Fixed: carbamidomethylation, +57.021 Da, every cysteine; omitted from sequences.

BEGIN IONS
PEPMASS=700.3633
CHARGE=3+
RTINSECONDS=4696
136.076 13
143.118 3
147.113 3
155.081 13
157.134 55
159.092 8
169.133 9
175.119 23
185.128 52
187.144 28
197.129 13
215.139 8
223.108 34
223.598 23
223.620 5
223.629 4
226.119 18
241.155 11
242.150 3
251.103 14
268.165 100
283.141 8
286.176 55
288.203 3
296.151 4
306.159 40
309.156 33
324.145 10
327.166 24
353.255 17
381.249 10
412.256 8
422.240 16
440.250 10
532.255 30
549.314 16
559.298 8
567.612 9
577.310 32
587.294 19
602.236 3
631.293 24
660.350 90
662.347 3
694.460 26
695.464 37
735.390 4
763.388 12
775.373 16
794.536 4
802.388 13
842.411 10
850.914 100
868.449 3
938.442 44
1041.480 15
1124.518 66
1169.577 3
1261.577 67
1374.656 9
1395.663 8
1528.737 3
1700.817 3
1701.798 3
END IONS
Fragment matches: 175.119 y1, 306.159 y2, 532.255 y4, 660.350 y5, 775.373 y6, 938.442 y7, 1124.518 y8, 1261.577 y9, 631.293 y9^2, 1374.656 y10, 802.388 y13^2, 1700.817 y14, 850.914 y14^2, 185.128 b2, 286.176 b3, 1528.737 y12-H2O, 268.165 b3-H2O, 381.249 b4-H2O, 157.134 a2, 155.081 internal PG, 187.144 internal LT-CO, 197.129 internal LT-H2O, 215.139 internal LT, 226.119 internal PGA, 296.151 internal HW-CO, 324.145 internal HW, 327.166 internal PGAT, 440.250 internal PGATI, 577.310 internal PGATIH, 602.236 internal HWYD, 136.076 immonium Y, 159.092 immonium W
Interpretation: ALTIPGATIHWYDKPEMR
Match confidence: very strong
Mods: none | Molecular formula: C96H147N25O26S | Precursor error: +0.5 ppm | Matched intensity: 73% | Cleavages seen: 13 of 17 | Observed mass: 2098.068 Da | Stretches of unproven order: A1-L2, G6-T8, P15-E16

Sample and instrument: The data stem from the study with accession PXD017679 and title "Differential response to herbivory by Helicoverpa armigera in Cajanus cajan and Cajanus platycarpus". The origin of the sample is Cajanus cajan. The sample: material: leaf. The protease here was trypsin. These spectra were measured on Q Exactive HF.